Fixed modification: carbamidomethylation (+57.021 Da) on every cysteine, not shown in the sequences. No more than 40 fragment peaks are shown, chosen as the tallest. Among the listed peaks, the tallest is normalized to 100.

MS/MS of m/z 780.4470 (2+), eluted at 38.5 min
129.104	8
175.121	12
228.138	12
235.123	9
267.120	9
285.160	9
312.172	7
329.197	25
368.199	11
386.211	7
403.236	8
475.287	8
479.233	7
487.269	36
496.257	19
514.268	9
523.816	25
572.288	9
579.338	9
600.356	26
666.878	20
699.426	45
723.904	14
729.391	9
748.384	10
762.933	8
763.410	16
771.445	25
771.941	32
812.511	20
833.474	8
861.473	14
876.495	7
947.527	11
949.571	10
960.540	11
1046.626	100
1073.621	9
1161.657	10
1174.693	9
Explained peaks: 175.121 [y1 +R], 329.197 [y3 +PG], 487.269 [y5 +GT], 600.356 [y6 +I], 699.426 [y7 +V], 812.511 [y8 +I], 949.571 [y9 +H], 475.287 [y9^2+], 1046.626 [y10 +P], 523.816 [y10^2+], 1174.693 [y11 +Q], 666.878 [y13^2+ +GT], 723.904 [y14^2+ +N], 228.138 [b2 +LN], 285.160 [b3 +G], 386.211 [b4 +T], 514.268 [b5 +Q], 748.384 [b7 +PH], 861.473 [b8 +I], 960.540 [b9 +V], 1073.621 [b10 +I], 312.172 [y3-NH3], 579.338 [y11-NH3^2+], 368.199 [b4-H2O], 496.257 [b5-H2O], 833.474 [a8], 771.445 [precursor-H2O^2+], 771.941 [precursor-NH3^2+], 235.123 [PH internal]
Peptide matches:
1. LNGTQPHIVIGTPGR (high, 99%)
Formula: C68H114N22O20 | Calculated mass: 1558.8580 Da | Matched intensity: 84% | Bonds covered: 12 of 14 | Protein: DEAD-box ATP-dependent RNA helicase CshB (cshB, A0A2R8A1F1) | Position in protein: 120-134 | Observed mass: 1558.879 Da | Order not shown by the fragments: G11-T12, P13-G14

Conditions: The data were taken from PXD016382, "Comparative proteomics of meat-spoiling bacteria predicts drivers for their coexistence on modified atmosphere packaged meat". Sample details: material: bacterial cells; medium: meat simulation medium; time: exponential growth phase. Cleavage enzyme: trypsin. Mass spectrometer: Q Exactive HF-X. Fragmentation method: HCD.